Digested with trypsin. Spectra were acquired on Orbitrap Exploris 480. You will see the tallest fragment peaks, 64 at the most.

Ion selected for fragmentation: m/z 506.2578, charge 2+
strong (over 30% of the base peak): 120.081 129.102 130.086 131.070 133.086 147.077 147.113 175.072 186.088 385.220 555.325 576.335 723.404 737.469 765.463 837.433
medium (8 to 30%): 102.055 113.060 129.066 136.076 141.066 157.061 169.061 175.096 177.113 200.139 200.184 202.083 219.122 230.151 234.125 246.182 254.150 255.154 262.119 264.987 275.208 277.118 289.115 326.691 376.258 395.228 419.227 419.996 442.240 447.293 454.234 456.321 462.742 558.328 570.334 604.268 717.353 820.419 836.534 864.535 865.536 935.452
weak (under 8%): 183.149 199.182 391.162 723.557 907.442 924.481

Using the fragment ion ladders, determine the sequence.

The precursor, m/z 506.2578 with charge state 2+, has neutral mass 1010.501 Da.

y ions in order from the C-terminus, measured from water plus a proton (19.018):
y1 147.113: +128.095 = K
y2 275.208: +128.095 = K
y3 376.258: +101.050 = T
y4 447.293: +71.035 = A
y5 576.335: +129.042 = E
y6 723.404: +147.069 = F
y8 924.481: +201.077 = maybe N + S; order not shown
Step from the last y ion to MH+: 87.03 = S

b series (read from the N-terminus; start 1.007, a proton):
b2 175.072: +174.065 = possibly S + S
b3 289.115: +114.043 = N

Given the precursor mass, the b ion at 175.072 and the y ion at 924.481 break bonds that are 87.04 apart: S

The matching peptide is SSNFEATKK; 1010.503 Da is its calculated mass.

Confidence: 99%
Peak identities:
y1	147.11
y2	275.21
y3	376.26
y4	447.29
y5	576.34
y6	723.40
y7++	419.23
y8	924.48
y8++	462.74
b2	175.07
b3	289.12
y1-H2O	129.10
y1-NH3	130.09
y5-H2O	558.33
y7-NH3	820.42
y8-NH3++	454.23
b2-H2O	157.06
a2	147.08
int. SN	202.08
int. TK	230.15
int. NF-CO	234.13
int. NF	262.12
int. FE	277.12
int. NFE	391.16
imm(E)	102.06
imm(F)	120.08